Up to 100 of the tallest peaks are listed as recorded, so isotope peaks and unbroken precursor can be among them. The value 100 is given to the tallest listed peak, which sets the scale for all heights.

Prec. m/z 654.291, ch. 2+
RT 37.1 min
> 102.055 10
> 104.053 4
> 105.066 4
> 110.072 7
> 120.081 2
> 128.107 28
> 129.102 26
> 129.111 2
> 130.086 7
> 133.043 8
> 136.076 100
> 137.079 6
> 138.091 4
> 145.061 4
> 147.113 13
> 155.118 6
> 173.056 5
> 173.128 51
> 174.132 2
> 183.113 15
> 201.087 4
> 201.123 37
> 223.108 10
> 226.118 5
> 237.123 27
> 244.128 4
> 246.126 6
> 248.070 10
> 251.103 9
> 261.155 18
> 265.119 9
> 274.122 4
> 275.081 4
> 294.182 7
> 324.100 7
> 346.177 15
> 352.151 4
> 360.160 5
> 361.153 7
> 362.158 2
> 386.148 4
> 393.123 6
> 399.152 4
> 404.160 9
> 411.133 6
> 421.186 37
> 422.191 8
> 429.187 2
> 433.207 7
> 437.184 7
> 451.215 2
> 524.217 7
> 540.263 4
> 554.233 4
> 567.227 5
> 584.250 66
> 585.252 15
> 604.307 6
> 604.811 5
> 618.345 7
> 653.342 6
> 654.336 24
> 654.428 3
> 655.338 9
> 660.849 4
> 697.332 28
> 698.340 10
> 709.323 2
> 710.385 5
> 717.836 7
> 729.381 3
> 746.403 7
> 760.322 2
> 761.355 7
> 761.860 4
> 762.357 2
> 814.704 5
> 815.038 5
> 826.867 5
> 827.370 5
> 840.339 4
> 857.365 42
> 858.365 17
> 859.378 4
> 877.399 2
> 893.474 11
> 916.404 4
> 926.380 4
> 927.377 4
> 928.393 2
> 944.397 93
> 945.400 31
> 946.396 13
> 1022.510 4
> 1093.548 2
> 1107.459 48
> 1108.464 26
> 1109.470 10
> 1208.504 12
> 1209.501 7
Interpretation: VTYSC(+57.02)IYC(+57.02)NK
Reliability: very high
PTMs: carbamidomethylation on C5 and carbamidomethylation on C8; Elemental formula: C56H86N14O18S2; Monoisotopic mass: 1306.5686 Da; Bonds covered: 9 of 9; Order not shown by the fragments: none
Ion assignments: 147.113 y1, 261.155 y2, 421.186 y3, 584.250 y4, 697.332 y5, 857.365 y6, 429.187 y6(2+), 944.397 y7, 1107.459 y8, 554.233 y8(2+), 1208.504 y9, 201.123 b2, 451.215 b4, 129.102 y1-H2O, 130.086 y1-NH3, 244.128 y2-NH3, 404.160 y3-NH3, 567.227 y4-NH3, 840.339 y6-NH3, 926.380 y7-H2O, 183.113 b2-H2O, 346.177 b3-H2O, 433.207 b4-H2O, 173.128 a2, 223.108 int YS-CO, 237.123 int TY-CO, 246.126 int C(+57.02)I-CO, 248.070 int SC(+57.02), 251.103 int YS, 265.119 int TY, 274.122 int C(+57.02)I, 275.081 int C(+57.02)N, 324.100 int YC(+57.02), 352.151 int TYS, 361.153 int SC(+57.02)I, 393.123 int YSC(+57.02)-H2O, 411.133 int YSC(+57.02), 437.184 int C(+57.02)IY, 524.217 int YSC(+57.02)I, 133.043 imm C(cam), 136.076 imm Y, 137.079 imm Y+i, 174.132 a2+i, 362.158 int SC(+57.02)I+i, 422.191 y3+i, 585.252 y4+i, 698.340 y5+i, 858.365 y6+i, 927.377 y7-H2O+i, 945.400 y7+i, 946.396 y7+2i, 1108.464 y8+i, 1109.470 y8+2i, 1209.501 y9+i

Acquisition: In terms of species, the sample is from Homo sapiens. Sample conditions: strain: U2OS; treatment: untreated; time: 0 h; extract: His10-SUMO-2 conjugate purification (denaturing). Digestion of the proteins employed trypsin. The peptide ions were fragmented by HCD.